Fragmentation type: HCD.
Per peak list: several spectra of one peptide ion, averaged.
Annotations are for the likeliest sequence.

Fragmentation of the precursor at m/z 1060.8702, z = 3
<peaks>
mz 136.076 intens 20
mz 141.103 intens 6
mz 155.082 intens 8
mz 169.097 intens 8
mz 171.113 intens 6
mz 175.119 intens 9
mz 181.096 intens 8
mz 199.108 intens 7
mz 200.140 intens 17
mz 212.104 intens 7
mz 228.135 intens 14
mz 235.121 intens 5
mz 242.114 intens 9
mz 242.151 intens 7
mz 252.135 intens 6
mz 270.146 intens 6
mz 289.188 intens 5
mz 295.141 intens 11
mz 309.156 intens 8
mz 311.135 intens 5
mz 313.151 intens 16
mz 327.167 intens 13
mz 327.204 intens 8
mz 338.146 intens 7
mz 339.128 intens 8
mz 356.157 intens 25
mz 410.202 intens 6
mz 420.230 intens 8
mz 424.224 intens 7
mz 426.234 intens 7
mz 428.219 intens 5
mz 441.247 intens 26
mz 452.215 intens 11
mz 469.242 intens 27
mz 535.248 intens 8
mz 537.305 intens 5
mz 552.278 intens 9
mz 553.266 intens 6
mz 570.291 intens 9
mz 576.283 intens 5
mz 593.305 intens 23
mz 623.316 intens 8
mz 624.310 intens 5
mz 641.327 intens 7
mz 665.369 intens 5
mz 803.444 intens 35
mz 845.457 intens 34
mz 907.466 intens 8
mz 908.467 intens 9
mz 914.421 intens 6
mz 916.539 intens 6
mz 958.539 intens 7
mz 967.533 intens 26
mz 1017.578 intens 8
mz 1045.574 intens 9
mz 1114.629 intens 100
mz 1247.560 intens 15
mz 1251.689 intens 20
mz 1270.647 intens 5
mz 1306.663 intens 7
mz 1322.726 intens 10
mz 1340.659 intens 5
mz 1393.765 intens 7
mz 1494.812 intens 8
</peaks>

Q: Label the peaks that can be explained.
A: y1 at 175.119, y5 at 593.305, y7 at 803.444, y9 at 1017.578, y10 at 1114.629, y11 at 1251.689, y12 at 1322.726, y13 at 1393.765, y14 at 1494.812, y18^2 at 967.533, y24^2 at 1270.647, b2 at 155.082, b3 at 242.114, b4 at 356.157, b5 at 469.242, b6 at 570.291, b7 at 641.327, b10 at 914.421, b13 at 1247.560, y5-NH3 at 576.283, b4-H2O at 338.146, b4-NH3 at 339.128, b5-NH3 at 452.215, b6-H2O at 552.278, b6-NH3 at 553.266, b7-H2O at 623.316, a5 at 441.247, internal PT-CO at 171.113, internal PT-H2O at 181.096, internal PT at 199.108, internal NL-CO at 200.140, internal NL at 228.135, internal HP at 235.121, internal QL at 242.151, internal PTQ-H2O at 309.156, internal PTQ at 327.167, imm. Y at 136.076, b7-H2O M+1 at 624.310

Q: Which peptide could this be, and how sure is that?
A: PGSNLTASGEAFDPTQLTAAHPTLPIPSYAR
Match confidence: almost certain
Could also be: none in contention

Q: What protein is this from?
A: Endolytic peptidoglycan transglycosylase RlpA (rlpA, P10100), residues 90 to 120.

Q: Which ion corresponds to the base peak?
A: m/z 1114.629 is labelled y10, which refers to the last 10 residues (PTLPIPSYAR), charge 1+.

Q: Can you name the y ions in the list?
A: y1, y5, y7, y9, y10, y11, y12, y13, y14, y18 and y24.